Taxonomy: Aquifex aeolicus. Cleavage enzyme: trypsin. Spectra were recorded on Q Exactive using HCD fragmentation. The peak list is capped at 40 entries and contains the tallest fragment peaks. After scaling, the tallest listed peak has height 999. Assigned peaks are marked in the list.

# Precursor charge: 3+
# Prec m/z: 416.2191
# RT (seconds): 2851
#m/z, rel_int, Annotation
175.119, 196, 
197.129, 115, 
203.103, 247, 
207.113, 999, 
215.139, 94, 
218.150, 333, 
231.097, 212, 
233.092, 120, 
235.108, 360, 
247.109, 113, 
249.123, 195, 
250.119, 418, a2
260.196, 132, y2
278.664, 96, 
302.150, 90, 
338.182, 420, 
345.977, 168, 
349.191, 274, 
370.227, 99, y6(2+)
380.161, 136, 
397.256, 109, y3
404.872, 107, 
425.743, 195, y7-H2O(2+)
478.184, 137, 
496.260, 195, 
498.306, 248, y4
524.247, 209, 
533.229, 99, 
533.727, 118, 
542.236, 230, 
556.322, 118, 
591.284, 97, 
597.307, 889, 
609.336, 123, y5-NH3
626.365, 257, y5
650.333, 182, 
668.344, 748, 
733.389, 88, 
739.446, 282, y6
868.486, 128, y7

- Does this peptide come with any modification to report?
  No, nothing to report.

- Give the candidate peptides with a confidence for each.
  1) NYTEIQTHIK [0.99]
Looks chimeric with: YATFMAK, charge 2, m/z 416.21; its peaks: 218.150 y2, 235.108 b2, 349.191 y3, 496.260 y4, 597.307 y5, 668.344 y6